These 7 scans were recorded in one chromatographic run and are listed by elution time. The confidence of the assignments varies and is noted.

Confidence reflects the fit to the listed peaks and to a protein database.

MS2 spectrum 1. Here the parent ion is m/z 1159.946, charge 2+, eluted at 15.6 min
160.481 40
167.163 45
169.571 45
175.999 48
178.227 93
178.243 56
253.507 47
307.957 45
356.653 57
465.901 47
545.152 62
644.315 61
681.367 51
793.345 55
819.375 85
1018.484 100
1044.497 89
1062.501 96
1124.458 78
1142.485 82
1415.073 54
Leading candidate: unassigned
Neutral mass: 2317.877 Da

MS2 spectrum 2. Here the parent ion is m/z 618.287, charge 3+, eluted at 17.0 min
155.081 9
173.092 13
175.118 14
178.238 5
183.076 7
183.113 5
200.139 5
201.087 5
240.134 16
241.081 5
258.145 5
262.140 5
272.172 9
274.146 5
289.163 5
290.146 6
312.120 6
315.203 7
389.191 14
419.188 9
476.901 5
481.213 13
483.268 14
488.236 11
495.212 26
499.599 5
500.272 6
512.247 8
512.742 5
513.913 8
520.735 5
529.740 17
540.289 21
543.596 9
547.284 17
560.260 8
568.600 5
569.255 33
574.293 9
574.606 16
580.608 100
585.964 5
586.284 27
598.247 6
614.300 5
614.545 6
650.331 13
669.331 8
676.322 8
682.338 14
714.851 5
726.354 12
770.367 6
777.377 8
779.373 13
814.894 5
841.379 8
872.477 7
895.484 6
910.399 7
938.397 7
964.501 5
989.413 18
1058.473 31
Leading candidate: unknown
Neutral mass: 1851.839 Da

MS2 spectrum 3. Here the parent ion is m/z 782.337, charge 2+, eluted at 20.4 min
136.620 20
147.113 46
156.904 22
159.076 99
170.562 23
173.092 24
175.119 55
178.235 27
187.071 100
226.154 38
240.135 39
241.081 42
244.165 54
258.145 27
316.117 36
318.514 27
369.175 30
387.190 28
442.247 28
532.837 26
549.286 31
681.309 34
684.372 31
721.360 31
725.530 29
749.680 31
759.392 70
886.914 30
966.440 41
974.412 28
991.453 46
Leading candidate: unassigned
Neutral mass: 1562.659 Da

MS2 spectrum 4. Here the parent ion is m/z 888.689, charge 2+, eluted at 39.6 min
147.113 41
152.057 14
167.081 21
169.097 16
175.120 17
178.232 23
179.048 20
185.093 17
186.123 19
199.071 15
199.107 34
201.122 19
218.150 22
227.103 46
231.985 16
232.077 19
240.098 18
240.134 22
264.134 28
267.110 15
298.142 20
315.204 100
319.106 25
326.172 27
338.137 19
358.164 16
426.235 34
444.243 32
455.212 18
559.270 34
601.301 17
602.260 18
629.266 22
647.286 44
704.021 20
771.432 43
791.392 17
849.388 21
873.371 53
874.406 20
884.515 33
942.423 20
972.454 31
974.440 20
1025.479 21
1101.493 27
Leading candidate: unassigned
Neutral mass: 1775.363 Da

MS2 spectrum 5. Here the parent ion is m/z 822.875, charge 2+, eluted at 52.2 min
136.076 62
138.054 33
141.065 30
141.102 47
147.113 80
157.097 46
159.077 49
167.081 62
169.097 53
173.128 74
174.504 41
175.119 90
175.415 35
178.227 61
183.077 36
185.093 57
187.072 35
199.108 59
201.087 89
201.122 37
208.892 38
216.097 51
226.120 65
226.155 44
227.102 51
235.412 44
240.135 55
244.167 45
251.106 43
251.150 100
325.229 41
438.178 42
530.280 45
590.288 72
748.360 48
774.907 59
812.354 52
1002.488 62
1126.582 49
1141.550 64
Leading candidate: unidentified
Neutral mass: 1643.735 Da

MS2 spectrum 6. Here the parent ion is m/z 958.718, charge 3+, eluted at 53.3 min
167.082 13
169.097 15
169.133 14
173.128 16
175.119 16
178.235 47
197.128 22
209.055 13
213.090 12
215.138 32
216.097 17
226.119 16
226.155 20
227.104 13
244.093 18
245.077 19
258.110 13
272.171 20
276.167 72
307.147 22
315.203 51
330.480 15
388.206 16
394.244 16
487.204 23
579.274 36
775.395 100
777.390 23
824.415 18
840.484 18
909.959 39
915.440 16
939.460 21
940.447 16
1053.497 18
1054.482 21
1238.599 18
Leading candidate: no confident match
Neutral mass: 2873.132 Da

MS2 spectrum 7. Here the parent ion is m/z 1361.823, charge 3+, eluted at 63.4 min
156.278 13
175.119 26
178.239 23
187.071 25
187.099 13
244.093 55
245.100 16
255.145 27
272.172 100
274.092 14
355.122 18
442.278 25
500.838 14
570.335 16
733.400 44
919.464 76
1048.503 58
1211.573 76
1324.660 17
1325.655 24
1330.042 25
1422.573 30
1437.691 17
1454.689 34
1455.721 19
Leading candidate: not identified
Neutral mass: 4082.447 Da

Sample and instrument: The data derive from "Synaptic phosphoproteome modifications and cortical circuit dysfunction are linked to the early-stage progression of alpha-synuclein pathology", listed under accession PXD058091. Sample source (organism): Mus musculus. Mice were injected in the cortex or striatum with mouse alpha-synuclein preformed fibrils (PFFs) or monomeric alpha-synuclein as control to model early synucleinopathy. Phosphoproteomics of sensorimotor cortex homogenates 3 months post-injection compares PFF- versus monomer-injected animals for each injection site. Experimental condition: strain: C57; material: sensorimotor cortex homogenate; treatment: monomeric alpha-synuclein (control); time: 3 months post-injection; extract: phosphopeptide enrichment (PolyMAC). Enzymatic digestion was performed using trypsin. Which instrument and fragmentation? Orbitrap Fusion Lumos and HCD.